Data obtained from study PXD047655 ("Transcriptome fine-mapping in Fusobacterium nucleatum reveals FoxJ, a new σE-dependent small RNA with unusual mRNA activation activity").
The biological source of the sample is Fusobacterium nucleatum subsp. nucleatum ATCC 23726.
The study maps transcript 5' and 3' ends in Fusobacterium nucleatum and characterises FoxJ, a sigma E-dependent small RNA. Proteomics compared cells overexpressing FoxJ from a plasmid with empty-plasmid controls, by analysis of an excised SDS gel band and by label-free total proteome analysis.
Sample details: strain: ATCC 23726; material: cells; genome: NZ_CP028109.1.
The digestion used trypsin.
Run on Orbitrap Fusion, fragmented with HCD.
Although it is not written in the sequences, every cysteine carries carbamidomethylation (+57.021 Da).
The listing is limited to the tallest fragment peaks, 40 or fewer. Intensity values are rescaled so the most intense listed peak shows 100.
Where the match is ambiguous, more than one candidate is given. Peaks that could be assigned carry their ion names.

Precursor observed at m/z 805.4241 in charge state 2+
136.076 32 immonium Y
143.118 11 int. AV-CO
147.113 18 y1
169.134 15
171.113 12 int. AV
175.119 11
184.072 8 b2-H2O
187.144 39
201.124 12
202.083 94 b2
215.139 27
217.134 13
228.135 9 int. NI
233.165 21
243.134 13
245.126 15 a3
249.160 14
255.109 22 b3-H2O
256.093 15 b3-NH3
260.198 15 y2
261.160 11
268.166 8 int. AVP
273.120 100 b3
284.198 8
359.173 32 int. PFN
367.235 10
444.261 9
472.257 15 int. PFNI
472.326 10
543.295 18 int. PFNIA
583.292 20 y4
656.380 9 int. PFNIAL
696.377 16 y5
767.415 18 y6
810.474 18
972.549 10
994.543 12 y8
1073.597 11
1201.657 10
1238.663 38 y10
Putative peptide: NSAVPFNIALCYLK
Probability correct: 99%
Modified residues: only the fixed ones
Molecular formula: C74H116N18O20S
Monoisotopic mass: 1608.8334 Da
Precursor error: +0.2 ppm
Matched intensity: 67%
Backbone bonds with an ion: 9 of 13
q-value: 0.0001
Species: Fusobacterium nucleatum